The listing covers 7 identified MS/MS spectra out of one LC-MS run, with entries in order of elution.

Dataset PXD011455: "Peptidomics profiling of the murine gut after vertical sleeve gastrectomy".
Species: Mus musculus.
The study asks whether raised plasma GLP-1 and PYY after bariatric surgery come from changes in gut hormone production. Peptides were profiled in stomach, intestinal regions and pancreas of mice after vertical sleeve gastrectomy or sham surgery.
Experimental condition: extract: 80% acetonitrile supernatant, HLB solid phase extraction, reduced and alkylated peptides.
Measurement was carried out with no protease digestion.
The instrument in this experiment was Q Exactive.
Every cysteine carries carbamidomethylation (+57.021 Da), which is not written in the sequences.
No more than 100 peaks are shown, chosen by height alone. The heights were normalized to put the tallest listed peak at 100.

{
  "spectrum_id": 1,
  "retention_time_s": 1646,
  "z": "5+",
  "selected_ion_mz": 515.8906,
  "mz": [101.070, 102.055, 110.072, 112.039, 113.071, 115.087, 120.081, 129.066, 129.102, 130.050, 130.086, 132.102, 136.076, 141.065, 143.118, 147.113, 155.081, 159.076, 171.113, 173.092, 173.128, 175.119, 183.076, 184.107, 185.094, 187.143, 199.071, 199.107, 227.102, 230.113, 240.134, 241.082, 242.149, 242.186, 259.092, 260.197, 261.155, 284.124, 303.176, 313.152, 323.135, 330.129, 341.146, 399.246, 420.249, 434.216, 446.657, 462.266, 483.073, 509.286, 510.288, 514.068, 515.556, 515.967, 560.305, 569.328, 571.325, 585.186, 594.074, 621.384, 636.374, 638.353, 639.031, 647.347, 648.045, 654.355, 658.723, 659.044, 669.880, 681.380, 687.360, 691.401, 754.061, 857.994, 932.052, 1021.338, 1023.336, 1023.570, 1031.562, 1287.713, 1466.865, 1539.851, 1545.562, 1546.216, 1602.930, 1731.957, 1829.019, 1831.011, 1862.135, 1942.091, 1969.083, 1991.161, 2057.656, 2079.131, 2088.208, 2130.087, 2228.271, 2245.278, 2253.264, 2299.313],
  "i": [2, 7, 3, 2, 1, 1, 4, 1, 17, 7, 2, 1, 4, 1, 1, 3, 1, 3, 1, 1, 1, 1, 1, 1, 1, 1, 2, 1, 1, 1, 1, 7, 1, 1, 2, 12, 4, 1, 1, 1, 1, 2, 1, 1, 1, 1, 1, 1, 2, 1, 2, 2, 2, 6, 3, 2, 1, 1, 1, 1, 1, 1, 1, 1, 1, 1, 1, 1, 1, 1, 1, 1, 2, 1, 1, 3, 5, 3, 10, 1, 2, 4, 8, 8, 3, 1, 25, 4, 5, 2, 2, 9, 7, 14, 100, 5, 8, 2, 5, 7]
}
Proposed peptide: [+42.0106]-SEAGTPEGPIKKKRPPVKEEDLK - very likely, 90%
Peaks accounted for: 101.070 AG-CO internal, 102.055 a(1), 129.066 AG internal, 129.102 y(1)-H2O, 130.050 b(1), 130.086 y(1)-NH3, 141.065 GT-H2O internal, 147.113 y(1), 155.081 GP internal, 159.076 GT internal, 171.113 TP-CO internal, 199.107 TP internal, 227.102 PE internal, 230.113 AGT internal, 241.082 b(2)-H2O, 242.186 y(2)-H2O, 259.092 b(2), 260.197 y(2), 284.124 PEG internal, 330.129 b(3), 621.384 y(16)^3, 1466.865 y(12), 1862.135 y(16), 1991.161 y(17), 2088.208 y(18), 2228.271 y(20)-H2O, 2299.313 y(21)-H2O

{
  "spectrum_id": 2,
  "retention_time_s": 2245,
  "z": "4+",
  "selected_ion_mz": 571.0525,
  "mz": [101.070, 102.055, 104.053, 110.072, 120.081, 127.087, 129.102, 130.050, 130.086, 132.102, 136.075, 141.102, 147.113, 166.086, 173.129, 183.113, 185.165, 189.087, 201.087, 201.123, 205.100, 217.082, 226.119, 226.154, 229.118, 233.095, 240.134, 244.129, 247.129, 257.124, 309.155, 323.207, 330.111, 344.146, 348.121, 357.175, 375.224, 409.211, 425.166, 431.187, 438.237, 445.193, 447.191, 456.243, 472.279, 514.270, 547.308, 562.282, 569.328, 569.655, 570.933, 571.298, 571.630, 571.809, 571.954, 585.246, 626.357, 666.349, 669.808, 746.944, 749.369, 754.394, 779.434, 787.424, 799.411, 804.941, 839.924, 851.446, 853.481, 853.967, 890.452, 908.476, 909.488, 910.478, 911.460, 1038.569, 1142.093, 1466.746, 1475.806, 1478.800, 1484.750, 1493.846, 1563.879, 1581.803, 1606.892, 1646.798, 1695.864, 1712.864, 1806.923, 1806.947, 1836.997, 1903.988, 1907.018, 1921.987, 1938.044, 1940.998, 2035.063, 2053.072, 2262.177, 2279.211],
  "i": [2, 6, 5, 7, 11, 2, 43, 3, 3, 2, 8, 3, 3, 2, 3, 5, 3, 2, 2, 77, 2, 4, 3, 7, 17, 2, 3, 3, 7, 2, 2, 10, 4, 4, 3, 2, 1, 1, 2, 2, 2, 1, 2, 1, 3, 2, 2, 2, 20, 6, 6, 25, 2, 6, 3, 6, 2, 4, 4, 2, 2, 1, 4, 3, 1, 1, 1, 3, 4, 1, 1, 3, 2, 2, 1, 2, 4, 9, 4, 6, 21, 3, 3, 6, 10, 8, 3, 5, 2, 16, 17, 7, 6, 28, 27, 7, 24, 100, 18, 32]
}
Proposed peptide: DLDTMVKEQKGKGPGGAPPKDL - near certain, 99%
Peaks accounted for: 101.070 imm Q, 102.055 imm E, 104.053 imm M, 132.102 y(1), 189.087 DT-CO internal, 201.123 a(2), 205.100 TM-CO internal, 217.082 DT internal, 226.119 GAP internal, 226.154 PK internal, 229.118 b(2), 233.095 TM internal, 244.129 KD internal, 247.129 y(2), 323.207 PPK internal, 330.111 DTM-H2O internal, 344.146 b(3), 348.121 DTM internal, 375.224 y(3), 438.237 PPKD internal, 445.193 b(4), 447.191 DTMV internal, 472.279 y(4), 547.308 y(12)^2, 569.328 y(5), 853.481 y(17)^2, 908.476 y(10), 1478.800 y(15), 1606.892 y(16), 1712.864 b(17), 1836.997 y(18), 1938.044 y(19), 2035.063 b(20), 2053.072 y(20)

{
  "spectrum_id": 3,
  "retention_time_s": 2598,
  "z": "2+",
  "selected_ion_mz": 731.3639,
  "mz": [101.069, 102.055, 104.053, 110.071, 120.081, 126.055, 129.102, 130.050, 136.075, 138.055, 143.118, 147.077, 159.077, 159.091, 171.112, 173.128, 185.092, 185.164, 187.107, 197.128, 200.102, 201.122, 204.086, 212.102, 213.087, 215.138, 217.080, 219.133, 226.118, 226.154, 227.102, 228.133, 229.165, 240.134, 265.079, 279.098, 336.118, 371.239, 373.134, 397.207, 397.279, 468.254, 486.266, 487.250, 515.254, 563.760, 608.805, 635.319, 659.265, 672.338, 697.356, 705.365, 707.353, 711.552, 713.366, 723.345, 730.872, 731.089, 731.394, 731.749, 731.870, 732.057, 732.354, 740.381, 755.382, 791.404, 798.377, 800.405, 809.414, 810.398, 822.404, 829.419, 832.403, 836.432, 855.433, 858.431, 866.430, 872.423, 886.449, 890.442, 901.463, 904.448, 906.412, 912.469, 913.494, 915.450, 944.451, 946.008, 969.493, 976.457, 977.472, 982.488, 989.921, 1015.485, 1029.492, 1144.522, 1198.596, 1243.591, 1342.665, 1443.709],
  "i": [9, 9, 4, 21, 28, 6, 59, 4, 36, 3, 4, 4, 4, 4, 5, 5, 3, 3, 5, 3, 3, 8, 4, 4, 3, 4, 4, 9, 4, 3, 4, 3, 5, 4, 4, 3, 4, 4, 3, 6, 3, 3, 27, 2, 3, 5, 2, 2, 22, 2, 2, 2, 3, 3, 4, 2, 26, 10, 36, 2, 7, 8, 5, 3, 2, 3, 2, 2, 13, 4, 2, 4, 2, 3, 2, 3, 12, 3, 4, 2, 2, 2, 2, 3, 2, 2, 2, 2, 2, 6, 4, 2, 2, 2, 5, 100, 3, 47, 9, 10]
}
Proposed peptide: ERVTPPEGYDVVT - near certain, 99%
Peaks accounted for: 102.055 a(1), 136.075 imm Y, 201.122 y(2)-H2O, 219.133 y(2), 227.102 PE internal, 279.098 YD internal, 336.118 GYD internal, 468.254 b(4)-H2O, 486.266 b(4), 515.254 b(9)^2, 563.760 b(10)-H2O^2, 659.265 PPEGYD internal, 791.404 b(7)-H2O, 809.414 b(7), 866.430 b(8), 976.457 y(9), 1029.492 b(9), 1144.522 b(10), 1243.591 b(11), 1342.665 b(12)

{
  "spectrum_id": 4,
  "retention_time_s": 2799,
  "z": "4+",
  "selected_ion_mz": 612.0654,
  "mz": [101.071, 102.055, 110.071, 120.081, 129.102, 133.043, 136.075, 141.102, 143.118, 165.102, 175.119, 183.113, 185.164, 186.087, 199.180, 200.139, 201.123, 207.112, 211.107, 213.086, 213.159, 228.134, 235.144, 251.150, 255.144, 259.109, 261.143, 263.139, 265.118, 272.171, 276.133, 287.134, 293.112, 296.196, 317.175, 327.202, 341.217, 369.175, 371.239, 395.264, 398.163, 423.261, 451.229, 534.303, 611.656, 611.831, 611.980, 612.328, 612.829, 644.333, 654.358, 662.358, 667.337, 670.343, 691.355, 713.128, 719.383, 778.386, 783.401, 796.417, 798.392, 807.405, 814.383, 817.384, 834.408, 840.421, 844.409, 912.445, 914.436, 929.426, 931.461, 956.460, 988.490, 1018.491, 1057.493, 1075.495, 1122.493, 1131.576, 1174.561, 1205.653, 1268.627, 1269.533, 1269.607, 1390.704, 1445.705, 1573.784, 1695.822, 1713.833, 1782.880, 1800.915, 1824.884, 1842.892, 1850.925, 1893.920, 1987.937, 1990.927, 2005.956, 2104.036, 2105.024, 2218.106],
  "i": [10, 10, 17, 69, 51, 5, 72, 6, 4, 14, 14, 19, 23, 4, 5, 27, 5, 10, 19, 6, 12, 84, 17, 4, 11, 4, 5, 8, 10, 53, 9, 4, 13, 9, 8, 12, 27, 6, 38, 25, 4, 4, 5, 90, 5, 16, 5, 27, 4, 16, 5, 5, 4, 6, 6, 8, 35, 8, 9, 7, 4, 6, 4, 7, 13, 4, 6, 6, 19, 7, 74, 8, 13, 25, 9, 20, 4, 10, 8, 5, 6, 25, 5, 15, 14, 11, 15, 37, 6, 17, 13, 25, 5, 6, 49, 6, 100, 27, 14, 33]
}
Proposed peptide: LNLVYETTDKHLSPDGQYVPR - near certain, 99%
Peaks accounted for: 101.071 imm Q, 102.055 imm E, 110.071 imm H, 136.075 imm Y, 175.119 y(1), 183.113 LS-H2O internal, 185.164 LV-CO internal, 186.087 GQ internal, 200.139 a(2), 201.123 LS internal, 211.107 b(2)-NH3, 213.086 PD internal, 213.159 LV internal, 228.134 b(2), 235.144 VY-CO internal, 251.150 HL internal, 255.144 y(2)-NH3, 263.139 VY internal, 265.118 YE-CO internal, 272.171 y(2), 293.112 YE internal, 327.202 NLV internal, 341.217 b(3), 371.239 y(3), 398.163 PDGQ internal, 423.261 b(4)-NH3, 534.303 y(4), 662.358 y(5), 719.383 y(6), 798.392 y(14)-NH3^2, 817.384 y(7)-NH3, 834.408 y(7), 914.436 y(8)-NH3, 931.461 y(8), 1018.491 y(9), 1131.576 y(10), 1268.627 y(11), 1824.884 y(16)-H2O, 1842.892 y(16), 1893.920 b(17)-H2O, 1987.937 y(17)-H2O, 2005.956 y(17), 2218.106 y(19)

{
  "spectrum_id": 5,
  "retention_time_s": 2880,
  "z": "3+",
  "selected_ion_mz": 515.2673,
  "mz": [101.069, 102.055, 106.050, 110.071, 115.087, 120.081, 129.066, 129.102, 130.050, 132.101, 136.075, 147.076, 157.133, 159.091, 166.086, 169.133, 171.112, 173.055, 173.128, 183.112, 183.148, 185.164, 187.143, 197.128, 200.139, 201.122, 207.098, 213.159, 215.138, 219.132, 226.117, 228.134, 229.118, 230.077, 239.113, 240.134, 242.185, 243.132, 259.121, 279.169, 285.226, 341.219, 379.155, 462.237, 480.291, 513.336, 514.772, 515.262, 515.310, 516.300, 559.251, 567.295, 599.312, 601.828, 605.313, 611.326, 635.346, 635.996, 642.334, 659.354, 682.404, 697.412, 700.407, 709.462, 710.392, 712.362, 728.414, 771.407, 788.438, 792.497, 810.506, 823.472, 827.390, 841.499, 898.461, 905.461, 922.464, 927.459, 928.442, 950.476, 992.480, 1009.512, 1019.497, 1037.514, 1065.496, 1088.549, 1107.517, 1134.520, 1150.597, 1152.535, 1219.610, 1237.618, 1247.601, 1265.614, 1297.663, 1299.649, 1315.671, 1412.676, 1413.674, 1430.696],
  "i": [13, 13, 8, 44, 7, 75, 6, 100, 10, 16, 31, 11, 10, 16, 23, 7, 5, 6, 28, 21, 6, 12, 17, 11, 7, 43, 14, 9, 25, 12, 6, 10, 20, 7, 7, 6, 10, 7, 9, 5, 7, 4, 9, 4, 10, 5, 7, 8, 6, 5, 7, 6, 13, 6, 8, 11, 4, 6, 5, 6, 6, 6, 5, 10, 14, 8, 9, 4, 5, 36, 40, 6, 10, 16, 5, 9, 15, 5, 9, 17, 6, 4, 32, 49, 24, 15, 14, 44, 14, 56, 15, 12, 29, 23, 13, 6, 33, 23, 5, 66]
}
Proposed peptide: LDNLNVRDTHSLF - near certain, 99%
Peaks accounted for: 110.071 imm H, 120.081 imm F, 166.086 y(1), 201.122 a(2), 229.118 b(2), 243.132 y(4)-H2O^2, 279.169 y(2), 462.237 b(8)-NH3^2, 515.262 prec^3, 922.464 b(8)-H2O, 1088.549 y(9), 1237.618 a(11), 1247.601 b(11)-H2O, 1265.614 b(11), 1297.663 y(11)-H2O, 1315.671 y(11), 1412.676 y(12)-H2O, 1413.674 y(12)-H2O 13C, 1430.696 y(12)

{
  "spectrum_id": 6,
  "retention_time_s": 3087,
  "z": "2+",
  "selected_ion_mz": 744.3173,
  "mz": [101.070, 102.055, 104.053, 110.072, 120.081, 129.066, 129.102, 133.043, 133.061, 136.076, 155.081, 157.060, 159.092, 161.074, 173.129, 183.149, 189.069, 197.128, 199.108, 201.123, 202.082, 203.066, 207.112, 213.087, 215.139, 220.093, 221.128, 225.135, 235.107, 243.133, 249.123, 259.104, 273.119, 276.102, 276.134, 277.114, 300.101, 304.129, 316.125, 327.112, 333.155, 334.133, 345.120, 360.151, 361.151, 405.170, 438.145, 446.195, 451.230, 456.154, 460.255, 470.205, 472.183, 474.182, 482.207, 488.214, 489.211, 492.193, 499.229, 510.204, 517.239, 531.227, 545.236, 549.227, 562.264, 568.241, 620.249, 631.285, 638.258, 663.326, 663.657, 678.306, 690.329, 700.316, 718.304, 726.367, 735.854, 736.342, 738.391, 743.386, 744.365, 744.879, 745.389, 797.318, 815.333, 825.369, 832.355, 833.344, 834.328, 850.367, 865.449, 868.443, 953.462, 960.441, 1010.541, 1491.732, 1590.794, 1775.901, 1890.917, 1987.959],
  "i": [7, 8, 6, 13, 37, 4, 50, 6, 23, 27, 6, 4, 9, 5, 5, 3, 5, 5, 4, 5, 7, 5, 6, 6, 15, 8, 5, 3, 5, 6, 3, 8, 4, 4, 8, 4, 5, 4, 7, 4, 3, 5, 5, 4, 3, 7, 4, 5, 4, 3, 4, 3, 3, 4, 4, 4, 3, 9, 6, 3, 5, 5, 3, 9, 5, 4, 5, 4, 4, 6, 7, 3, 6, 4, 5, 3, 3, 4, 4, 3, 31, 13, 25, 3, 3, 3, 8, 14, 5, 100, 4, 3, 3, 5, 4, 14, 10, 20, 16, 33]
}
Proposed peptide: GMSSFQPGFGSAGGSN - near certain, 99%
Peaks accounted for: 101.070 imm Q, 104.053 imm M, 120.081 imm F, 133.061 y(1), 161.074 a(2), 189.069 b(2), 202.082 y(2)-H2O, 203.066 y(2)-NH3, 220.093 y(2), 259.104 y(3)-H2O, 273.119 GSAG internal, 276.102 b(3), 277.114 y(3), 316.125 y(4)-H2O, 334.133 y(4), 345.120 b(4)-H2O, 405.170 y(5), 482.207 a(5), 492.193 b(5)-H2O, 510.204 b(5), 517.239 PGFGSA internal, 549.227 y(7), 620.249 b(6)-H2O, 638.258 b(6), 832.355 y(10)-H2O, 833.344 y(10)-NH3, 850.367 y(10)

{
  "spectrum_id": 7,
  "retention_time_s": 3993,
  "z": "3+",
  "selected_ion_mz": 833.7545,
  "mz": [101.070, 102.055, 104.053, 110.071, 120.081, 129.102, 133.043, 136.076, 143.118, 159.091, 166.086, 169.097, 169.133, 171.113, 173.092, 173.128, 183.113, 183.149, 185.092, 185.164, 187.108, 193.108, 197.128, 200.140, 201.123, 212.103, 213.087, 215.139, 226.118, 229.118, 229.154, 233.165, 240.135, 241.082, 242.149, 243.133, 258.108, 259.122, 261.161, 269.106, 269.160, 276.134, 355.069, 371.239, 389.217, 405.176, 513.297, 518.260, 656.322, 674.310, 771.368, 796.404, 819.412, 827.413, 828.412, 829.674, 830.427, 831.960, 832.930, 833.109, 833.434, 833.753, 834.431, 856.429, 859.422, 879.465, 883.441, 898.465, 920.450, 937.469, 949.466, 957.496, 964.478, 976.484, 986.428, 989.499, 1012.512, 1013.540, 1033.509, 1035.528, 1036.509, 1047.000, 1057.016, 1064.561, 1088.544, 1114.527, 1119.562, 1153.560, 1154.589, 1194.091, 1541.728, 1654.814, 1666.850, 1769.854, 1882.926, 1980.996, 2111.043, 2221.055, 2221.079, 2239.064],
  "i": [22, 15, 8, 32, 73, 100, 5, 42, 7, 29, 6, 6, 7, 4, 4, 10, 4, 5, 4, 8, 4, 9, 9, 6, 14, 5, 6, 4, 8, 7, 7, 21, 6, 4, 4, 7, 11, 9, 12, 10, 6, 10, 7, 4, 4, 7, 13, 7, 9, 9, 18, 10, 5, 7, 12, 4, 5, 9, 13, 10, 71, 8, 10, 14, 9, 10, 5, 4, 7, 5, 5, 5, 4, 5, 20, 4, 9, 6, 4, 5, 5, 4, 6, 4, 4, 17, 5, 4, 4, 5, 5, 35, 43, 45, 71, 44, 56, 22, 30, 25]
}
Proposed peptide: IFQEVIDLGGEAIKGSEYFGNGR - very likely, 90%
Peaks accounted for: 101.070 imm Q, 102.055 imm E, 120.081 imm F, 136.076 imm Y, 233.165 a(2), 258.108 GEA internal, 261.161 b(2), 389.217 b(3), 405.176 FQE internal, 518.260 b(4), 771.368 y(15)^2, 828.412 b(7)-NH3, 833.753 prec^3, 986.428 y(9), 1114.527 y(10), 1541.728 y(15), 1654.814 y(16), 1769.854 y(17), 1882.926 y(18), 2111.043 y(20), 2221.079 y(21)-H2O